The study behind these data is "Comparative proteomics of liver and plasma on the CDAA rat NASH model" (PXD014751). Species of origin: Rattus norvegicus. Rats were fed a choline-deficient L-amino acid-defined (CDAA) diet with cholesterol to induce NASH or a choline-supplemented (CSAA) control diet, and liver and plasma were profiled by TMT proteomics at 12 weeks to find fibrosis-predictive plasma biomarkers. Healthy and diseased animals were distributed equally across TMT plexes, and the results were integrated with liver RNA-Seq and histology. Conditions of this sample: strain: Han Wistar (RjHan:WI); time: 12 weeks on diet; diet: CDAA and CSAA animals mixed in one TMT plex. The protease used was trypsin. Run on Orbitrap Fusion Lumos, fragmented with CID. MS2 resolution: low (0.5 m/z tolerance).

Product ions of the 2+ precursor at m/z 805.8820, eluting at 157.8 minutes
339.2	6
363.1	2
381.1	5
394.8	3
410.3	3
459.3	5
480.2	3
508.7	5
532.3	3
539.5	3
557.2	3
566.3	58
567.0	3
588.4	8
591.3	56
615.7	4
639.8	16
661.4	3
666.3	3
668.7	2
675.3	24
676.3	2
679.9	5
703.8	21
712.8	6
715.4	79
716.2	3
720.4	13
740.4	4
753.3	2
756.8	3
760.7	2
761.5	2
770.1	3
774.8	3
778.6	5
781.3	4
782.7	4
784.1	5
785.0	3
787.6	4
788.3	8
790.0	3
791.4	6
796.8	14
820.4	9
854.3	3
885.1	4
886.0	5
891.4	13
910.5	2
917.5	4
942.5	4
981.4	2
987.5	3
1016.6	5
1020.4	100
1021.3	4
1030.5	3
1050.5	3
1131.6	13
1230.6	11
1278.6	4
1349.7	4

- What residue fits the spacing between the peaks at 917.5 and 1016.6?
  The observed gap, 99.1, agrees with the residue mass of valine (V), 99.1.

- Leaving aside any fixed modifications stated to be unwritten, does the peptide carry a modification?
  Yes, it bears a TMT 6/10/11-plex tag on the N-terminus.

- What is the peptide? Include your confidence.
  [+229.1629]-RSDAEEVDFAGW
ID confidence: high, 99%

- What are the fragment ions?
  480.2 y4, 588.4 b3 +[+229.1629]-RSD, 788.3 b5 +AE, 917.5 b6 +E, 1016.6 b7 +V, 1131.6 b8 +D, 566.3 b8²⁺, 1278.6 b9 +F, 639.8 b9²⁺, 1349.7 b10 +A, 675.3 b10²⁺, 703.8 b11²⁺ +G, 796.8 p-H2O²⁺

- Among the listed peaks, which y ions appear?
  y4.

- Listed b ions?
  b3, b5, b6, b7, b8, b9, b10 and b11.

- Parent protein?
  Dual specificity mitogen-activated protein kinase kinase 1 (Map2k1, Q01986), residues 363 to 374.

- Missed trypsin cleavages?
  Uncut after R1; total 1.